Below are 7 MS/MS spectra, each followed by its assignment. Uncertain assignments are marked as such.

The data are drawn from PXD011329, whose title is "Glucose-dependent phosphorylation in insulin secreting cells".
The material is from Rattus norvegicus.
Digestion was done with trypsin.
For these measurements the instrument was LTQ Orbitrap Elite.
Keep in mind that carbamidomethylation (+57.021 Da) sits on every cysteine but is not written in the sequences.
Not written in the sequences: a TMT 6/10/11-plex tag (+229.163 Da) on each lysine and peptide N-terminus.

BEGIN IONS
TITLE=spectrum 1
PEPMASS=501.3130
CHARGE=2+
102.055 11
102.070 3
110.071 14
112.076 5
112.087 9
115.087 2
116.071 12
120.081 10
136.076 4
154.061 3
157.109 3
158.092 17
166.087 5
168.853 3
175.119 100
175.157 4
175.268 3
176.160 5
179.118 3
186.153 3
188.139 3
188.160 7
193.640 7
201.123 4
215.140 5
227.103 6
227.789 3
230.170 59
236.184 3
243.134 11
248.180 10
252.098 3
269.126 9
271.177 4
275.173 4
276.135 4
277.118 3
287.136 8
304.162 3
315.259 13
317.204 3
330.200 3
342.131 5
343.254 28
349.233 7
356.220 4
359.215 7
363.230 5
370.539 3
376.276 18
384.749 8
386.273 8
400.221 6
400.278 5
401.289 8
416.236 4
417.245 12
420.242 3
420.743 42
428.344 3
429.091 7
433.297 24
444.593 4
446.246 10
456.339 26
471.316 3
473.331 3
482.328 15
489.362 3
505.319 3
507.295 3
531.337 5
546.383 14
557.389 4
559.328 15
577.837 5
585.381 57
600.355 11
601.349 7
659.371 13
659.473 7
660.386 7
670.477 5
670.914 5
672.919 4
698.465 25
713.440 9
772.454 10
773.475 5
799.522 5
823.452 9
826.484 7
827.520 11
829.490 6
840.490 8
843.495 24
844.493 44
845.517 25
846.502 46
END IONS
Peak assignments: none made
Candidate: not identified

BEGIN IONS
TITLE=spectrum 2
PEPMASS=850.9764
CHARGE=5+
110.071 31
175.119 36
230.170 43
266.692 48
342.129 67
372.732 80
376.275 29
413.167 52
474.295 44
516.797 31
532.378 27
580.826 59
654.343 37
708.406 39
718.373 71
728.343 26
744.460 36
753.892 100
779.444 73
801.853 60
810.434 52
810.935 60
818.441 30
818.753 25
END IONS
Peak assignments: none made
Candidate: no peptide assigned

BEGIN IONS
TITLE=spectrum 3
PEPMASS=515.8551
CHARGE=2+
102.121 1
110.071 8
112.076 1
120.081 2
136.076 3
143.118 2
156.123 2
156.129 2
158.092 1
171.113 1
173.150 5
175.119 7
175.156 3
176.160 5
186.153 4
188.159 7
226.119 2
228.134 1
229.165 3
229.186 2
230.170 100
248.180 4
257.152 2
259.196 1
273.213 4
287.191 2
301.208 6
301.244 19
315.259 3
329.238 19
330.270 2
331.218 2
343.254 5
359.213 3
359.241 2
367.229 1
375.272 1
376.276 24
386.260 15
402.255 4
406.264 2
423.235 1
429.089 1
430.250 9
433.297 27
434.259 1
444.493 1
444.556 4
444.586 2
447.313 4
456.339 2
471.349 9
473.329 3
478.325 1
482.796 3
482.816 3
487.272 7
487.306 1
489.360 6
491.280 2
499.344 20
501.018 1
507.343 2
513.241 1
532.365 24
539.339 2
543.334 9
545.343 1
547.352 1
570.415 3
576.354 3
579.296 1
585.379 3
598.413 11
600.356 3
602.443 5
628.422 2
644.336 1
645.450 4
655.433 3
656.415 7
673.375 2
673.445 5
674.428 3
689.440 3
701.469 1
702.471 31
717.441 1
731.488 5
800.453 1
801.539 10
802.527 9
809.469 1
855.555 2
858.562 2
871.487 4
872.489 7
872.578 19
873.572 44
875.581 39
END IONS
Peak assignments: none made
Candidate: not identified

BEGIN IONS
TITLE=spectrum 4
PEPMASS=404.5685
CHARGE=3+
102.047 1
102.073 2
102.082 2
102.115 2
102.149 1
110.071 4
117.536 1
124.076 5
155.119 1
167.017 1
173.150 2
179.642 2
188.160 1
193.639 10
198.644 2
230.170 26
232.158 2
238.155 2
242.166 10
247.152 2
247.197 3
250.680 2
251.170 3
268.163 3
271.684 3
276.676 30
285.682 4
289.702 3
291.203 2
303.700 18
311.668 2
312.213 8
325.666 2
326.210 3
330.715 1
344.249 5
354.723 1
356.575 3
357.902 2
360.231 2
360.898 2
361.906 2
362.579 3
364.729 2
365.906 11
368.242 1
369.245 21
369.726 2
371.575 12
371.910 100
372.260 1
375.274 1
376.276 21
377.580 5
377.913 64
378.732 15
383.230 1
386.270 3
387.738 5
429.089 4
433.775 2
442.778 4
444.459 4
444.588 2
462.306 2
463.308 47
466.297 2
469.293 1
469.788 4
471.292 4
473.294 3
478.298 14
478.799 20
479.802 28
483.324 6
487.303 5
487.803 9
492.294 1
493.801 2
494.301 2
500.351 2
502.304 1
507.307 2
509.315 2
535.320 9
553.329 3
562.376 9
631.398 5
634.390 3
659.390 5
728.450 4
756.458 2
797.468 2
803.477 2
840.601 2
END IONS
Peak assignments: none made
Candidate: not identified

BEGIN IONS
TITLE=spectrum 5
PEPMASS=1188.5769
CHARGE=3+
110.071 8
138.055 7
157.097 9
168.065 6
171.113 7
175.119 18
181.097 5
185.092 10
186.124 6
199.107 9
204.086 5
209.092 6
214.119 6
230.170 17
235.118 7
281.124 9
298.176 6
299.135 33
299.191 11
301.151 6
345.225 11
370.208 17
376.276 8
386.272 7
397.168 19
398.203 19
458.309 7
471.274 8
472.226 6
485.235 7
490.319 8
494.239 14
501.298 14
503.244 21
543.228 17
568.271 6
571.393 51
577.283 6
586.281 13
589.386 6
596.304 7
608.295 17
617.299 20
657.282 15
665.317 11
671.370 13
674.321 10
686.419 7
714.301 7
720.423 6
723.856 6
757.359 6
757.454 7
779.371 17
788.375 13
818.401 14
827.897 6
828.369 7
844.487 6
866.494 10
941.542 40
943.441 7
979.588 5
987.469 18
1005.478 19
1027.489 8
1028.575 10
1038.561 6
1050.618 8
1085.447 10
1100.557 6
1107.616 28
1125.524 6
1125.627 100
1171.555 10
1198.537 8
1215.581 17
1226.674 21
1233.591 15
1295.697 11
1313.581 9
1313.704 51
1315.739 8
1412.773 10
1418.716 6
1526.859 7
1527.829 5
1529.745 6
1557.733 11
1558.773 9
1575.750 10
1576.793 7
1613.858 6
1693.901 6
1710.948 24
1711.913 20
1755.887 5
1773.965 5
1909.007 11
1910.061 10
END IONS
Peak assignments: none made
Candidate: no confident match

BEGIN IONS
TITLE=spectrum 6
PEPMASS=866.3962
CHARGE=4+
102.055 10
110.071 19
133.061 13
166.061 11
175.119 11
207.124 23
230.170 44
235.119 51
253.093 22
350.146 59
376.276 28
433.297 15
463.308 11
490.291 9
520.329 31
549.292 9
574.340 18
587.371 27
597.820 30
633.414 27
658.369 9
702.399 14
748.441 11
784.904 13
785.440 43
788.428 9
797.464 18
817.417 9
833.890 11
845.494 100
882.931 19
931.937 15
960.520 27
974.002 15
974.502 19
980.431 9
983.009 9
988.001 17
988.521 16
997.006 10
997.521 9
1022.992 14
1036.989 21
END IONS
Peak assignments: none made
Candidate: none found

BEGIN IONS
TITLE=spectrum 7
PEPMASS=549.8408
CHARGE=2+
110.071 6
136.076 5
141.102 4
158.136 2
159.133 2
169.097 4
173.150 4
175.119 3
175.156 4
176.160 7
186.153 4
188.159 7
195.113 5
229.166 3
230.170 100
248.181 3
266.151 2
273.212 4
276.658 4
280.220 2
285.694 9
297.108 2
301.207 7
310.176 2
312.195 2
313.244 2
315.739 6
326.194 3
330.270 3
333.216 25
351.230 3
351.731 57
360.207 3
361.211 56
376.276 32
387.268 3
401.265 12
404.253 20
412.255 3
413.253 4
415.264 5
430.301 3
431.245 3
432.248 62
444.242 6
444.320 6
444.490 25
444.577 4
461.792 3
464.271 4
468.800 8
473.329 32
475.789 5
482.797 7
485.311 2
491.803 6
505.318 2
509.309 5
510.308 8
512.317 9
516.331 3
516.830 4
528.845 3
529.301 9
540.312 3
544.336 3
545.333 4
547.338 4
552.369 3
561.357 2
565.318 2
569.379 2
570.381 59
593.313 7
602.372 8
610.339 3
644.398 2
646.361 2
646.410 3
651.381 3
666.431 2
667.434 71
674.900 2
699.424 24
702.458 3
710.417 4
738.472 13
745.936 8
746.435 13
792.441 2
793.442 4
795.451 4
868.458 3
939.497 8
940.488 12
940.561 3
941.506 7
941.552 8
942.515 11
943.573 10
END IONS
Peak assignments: none made
Candidate: none found